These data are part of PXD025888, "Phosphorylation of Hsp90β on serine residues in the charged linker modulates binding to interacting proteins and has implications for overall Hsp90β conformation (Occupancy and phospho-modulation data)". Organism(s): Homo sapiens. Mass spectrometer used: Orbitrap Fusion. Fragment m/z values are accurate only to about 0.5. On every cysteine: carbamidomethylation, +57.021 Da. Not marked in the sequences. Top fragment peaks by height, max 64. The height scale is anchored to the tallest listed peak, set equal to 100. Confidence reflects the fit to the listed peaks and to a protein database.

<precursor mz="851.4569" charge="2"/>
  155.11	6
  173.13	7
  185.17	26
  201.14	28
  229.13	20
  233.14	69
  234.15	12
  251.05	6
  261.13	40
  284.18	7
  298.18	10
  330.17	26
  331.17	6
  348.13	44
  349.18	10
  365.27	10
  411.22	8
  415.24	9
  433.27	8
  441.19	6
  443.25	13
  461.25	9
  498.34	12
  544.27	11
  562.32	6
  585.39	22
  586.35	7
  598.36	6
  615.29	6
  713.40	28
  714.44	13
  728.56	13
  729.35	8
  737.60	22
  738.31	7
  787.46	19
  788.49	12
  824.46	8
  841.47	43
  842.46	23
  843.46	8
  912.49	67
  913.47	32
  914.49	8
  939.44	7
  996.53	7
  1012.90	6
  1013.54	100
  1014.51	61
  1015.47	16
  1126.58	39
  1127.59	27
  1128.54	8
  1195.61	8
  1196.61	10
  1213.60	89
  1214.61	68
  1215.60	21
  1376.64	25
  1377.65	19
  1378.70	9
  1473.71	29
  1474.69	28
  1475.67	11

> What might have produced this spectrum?
VEPYSLTAQQSSLIR[Label:13C(6)15N(4)]
How sure: firm
Next best: n/a

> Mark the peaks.
- 185.17: y1 +R[Label:13C(6)15N(4)]
- 411.22: y3 +LI
- 498.34: y4 +S
- 585.39: y5 +S
- 713.40: y6 +Q
- 841.47: y7 +Q
- 912.49: y8 +A
- 1013.54: y9 +T
- 1126.58: y10 +L
- 1213.60: y11 +S
- 1376.64: y12 +Y
- 1473.71: y13 +P
- 737.60: y13^2
- 229.13: b2 +VE
- 824.46: y7-17
- 996.53: y9-17
- 1195.61: y11-18
- 1196.61: y11-17
- 598.36: y11-18^2
- 728.56: y13-18^2
- 201.14: a2
- 461.25: a4
- 298.18: y2 or a3
- 586.35: y5 M+1
- 714.44: y6 M+1
- 913.47: y8 M+1
- 1014.51: y9 M+1
- 1127.59: y10 M+1
- 1214.61: y11 M+1
- 1377.65: y12 M+1
- 1474.69: y13 M+1

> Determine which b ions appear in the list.
b2.

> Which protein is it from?
E3 ubiquitin-protein ligase UHRF1 (UHRF1, Q96T88), residues 671 to 685.

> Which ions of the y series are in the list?
y1, y3, y4, y5, y6, y7, y8, y9, y10, y11, y12 and y13.